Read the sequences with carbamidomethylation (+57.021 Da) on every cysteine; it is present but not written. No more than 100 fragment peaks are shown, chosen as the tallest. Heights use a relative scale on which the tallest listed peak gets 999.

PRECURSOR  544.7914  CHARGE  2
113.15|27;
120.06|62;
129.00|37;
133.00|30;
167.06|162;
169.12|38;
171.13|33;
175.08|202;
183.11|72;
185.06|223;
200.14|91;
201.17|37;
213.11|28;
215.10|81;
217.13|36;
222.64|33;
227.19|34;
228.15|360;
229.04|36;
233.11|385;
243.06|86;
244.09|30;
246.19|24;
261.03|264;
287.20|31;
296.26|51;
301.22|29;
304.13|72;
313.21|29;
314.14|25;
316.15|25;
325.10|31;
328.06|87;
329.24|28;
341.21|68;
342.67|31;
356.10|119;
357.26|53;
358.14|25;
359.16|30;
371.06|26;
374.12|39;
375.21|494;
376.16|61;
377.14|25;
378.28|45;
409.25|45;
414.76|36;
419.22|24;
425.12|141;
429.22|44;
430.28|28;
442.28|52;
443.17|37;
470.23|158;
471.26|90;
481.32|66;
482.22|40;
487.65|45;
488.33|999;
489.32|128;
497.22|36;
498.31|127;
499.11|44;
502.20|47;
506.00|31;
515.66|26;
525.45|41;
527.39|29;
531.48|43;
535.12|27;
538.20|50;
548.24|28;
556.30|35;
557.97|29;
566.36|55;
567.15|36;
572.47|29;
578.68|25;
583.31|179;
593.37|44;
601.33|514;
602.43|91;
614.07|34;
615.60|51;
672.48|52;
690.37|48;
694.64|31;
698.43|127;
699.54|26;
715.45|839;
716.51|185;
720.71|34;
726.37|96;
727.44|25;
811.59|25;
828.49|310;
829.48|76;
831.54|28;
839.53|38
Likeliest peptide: EMINILAER, probability 0.50; alternatively EMLNILAER, probability 0.50
The I/L forms fit the peaks equally well.
Ions assigned for the first candidate: y1+ 175.08, y2+ 304.13, y3+ 375.21, y4+ 488.33, y5+ 601.33, y6+ 715.45, y7+ 828.49, b2+ 261.03, b3+ 374.12, y6-NH3+ 698.43, b2-H2O+ 243.06, b3-H2O+ 356.10, b4-H2O+ 470.23, b5-H2O+ 583.31, a2+ 233.11, y3+ M+1 376.16, y4+ M+1 489.32, y5+ M+1 602.43, y6-NH3+ M+1 699.54, y6+ M+1 716.51, y7+ M+1 829.48

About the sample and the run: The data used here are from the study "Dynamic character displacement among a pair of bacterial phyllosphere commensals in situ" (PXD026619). The study covers Rhizobium sp. Leaf68 and Sphingomonas sp. Leaf257. The protease here was trypsin. Instrument used: Orbitrap Fusion. Fragmentation used: HCD. Fragment tolerance: 0.5 m/z.